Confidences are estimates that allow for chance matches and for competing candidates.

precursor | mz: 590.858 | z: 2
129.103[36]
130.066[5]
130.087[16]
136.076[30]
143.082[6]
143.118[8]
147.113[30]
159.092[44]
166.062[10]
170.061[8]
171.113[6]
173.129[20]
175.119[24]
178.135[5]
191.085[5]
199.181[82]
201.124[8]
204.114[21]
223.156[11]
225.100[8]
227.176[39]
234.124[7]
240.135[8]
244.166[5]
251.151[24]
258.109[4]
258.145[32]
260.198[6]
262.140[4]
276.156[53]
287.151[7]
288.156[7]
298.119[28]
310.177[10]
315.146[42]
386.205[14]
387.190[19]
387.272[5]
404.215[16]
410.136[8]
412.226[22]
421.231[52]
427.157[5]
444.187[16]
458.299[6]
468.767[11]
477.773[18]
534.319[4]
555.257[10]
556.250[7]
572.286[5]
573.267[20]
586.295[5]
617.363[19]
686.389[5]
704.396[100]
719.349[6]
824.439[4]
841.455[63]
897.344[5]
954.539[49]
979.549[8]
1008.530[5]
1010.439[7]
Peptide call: LILHSTEVLR [99%]
Monoisotopic mass: 1179.6976 Da
Bonds covered: 7 of 9
Measured neutral mass: 1179.701 Da
Fragment annotation: y6 at 704.396; a2 at 199.181; y7 at 841.455; y7++ at 421.231; y8 at 954.539; b2 at 227.176; internal LH at 251.151; y1 at 175.119; y7-H2O++ at 412.226; y5 at 617.363; y8++ at 477.773; internal LH-CO at 223.156; y8-H2O++ at 468.767; internal HS at 225.100; y3 at 387.272; y6-H2O at 686.389; y9++ at 534.319

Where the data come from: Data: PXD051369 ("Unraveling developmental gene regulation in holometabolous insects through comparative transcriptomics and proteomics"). The analysed material came from Bombyx mori. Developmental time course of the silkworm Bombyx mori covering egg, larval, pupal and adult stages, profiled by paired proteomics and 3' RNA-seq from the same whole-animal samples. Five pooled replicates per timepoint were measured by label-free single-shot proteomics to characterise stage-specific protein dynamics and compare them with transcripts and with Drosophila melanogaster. The sample: material: whole animal; time: pupa, day 3 post-pupation; stage: pupa. The proteins were cleaved with trypsin. Instrument used: Orbitrap Exploris 480. Fragmentation used: HCD.